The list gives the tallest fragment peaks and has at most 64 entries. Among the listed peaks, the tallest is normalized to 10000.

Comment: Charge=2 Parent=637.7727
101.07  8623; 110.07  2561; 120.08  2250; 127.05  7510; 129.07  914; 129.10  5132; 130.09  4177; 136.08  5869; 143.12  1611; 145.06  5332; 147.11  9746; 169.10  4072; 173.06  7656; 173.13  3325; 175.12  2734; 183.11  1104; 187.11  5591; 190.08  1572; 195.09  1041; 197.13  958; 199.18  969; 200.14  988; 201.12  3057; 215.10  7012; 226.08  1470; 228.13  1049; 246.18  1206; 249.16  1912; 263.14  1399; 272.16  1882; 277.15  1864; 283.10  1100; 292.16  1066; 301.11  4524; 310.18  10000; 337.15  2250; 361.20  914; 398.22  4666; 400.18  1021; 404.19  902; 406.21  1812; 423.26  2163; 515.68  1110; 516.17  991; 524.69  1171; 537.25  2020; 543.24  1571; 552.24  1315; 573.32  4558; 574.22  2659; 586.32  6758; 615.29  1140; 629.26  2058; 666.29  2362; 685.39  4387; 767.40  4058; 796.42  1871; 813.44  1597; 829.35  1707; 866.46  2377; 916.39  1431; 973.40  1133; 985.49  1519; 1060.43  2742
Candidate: VDSGSYEMC[Carbamidomethyl]VK (confidence 0.99)
Modifications: carbamidomethylation on C9 | Elemental formula: C52H83N13O20S2 | Monoisotopic mass: 1273.5319 Da | Intensity explained: 29% | Order taken from the database: V1-D2
Peak identities:
y1	147.11
y2	246.18
y3	406.21
y4	537.25
y5	666.29
y6	829.35
y7	916.39
y8	973.40
y9	1060.43
b2	215.10
y1-H2O	129.10
y1-NH3	130.09
a2	187.11
precursor-NH3++	629.26
imm Y	136.08

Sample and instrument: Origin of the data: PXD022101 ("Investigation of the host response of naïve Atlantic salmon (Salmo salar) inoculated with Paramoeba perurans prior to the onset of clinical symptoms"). The sample comes from Salmo salar. Sample conditions: material: blood serum. Proteins were proteolysed with trypsin. Which instrument and fragmentation? Q Exactive and HCD.